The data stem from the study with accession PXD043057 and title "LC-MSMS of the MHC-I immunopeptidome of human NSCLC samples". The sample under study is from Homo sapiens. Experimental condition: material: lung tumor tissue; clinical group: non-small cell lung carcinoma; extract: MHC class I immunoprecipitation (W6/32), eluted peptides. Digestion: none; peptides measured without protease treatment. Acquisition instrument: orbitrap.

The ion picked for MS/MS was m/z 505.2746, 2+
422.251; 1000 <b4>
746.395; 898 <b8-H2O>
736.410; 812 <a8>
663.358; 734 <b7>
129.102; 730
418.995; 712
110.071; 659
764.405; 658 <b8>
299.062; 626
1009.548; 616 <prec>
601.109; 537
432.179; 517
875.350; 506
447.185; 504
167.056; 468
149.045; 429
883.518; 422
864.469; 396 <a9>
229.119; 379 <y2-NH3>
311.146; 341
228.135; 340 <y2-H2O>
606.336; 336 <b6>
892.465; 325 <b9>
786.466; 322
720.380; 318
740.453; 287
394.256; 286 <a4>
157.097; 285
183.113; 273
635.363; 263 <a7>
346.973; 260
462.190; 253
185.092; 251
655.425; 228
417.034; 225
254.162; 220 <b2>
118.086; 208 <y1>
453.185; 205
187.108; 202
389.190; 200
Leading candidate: RPPAPSGTQV, 0.99
Modifications: none; Molecular formula: C43H72N14O14; Precursor error: -0.6 ppm; Matched intensity: 43%; Cleavages seen: 6 of 9; Protein: T-cell surface antigen CD2 (CD2, P06729); Protein positions: 311-320; Precursor neutral mass: 1008.535 Da; Residues whose order the peaks leave open: R1-P2, P3-A4, P5-S6